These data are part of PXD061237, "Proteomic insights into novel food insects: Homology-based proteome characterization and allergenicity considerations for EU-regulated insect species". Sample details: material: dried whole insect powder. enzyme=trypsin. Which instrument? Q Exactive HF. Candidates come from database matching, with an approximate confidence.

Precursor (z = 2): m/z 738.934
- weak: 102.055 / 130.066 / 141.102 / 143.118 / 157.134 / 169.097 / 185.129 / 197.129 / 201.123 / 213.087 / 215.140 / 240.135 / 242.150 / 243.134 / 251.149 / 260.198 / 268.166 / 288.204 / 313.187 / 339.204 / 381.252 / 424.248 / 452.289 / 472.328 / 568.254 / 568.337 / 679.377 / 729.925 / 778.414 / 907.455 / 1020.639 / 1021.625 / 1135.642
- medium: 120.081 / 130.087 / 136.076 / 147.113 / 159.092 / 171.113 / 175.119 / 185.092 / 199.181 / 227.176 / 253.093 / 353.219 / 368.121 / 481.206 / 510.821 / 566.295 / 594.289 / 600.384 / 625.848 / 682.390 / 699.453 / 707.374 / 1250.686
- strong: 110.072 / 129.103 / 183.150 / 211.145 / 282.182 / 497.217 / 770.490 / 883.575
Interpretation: no reliable match
Precursor neutral mass: 1475.853 Da